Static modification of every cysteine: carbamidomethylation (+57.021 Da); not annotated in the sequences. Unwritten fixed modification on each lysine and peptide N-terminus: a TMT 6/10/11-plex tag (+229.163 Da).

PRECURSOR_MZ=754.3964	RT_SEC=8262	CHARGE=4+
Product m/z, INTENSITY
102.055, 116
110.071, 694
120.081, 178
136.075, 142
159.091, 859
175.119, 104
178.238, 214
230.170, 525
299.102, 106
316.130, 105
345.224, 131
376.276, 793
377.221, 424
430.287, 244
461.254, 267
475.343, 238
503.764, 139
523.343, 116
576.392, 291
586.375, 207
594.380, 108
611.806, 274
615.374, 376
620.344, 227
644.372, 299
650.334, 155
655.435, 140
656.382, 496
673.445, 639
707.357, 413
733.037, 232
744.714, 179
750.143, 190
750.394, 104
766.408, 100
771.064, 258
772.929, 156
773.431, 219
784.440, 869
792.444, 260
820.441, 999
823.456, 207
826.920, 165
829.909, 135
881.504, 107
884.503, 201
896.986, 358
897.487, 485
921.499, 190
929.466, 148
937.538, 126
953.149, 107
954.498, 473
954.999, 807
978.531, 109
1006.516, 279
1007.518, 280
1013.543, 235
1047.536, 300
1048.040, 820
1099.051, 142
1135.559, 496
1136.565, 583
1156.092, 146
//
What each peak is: b5 784.440; immonium W 159.091; y15²⁺ isotope 954.999; immonium H 110.071; cleaved tag 230.170; b4 656.382; y14²⁺ isotope 897.487; y15²⁺ 954.498; y9²⁺ 615.374; y14²⁺ 896.986; y16²⁺ 1047.536; y6 644.372; b8²⁺ 611.806; b6²⁺ 461.254; b2 430.287; y12²⁺ isotope 773.431; internal DLK 586.375; y13²⁺ 823.456; b6 921.499; p-NH3⁴⁺ 750.143; immonium F 120.081; y12²⁺ 772.929; y3 345.224; immonium E 102.055; y1 175.119; p-NH3⁴⁺ isotope 750.394
Sequences that fit:
1) ISPEQHWDFTAEDLKDLGEIGR (confidence 99%)
Mods: only the fixed ones | Calculated monoisotopic mass: 3013.5551 Da | Error: +0.5 ppm | Bond coverage: 12 of 21 | Species: Felis catus | Observed mass: 3013.556 Da

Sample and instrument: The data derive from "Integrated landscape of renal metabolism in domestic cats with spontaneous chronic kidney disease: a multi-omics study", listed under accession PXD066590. The sample originates from Felis catus. The sample: material: kidney medulla. Proteolysis was carried out with trypsin. These spectra were measured on Orbitrap Fusion Lumos.